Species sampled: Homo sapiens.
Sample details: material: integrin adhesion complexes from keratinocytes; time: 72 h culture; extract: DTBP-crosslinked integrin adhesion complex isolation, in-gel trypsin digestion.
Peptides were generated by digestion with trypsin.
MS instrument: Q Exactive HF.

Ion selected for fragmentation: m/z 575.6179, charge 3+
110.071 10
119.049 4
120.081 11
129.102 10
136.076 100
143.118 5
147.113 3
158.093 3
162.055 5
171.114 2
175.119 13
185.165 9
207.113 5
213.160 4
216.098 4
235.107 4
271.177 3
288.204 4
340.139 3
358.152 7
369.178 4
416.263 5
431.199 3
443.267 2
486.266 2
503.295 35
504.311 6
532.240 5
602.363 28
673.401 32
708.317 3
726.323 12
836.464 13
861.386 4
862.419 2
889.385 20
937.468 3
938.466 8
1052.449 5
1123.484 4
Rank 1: SQRMQEEYEKQLR - 99%
Calculated monoisotopic mass: 1723.8312 Da
Intensity explained: 51%
Bond coverage: 6 of 12
Order not shown by the fragments: S1-Q2, R3-E7, E9-K10
Peak labels: 175.119 (y1); 288.204 (y2); 416.263 (y3); 673.401 (y5); 836.464 (y6); 216.098 (b2); 889.385 (b7); 1052.449 (b8); 158.093 (y1-NH3); 271.177 (y2-NH3); 861.386 (a7); 136.076 (imm Y)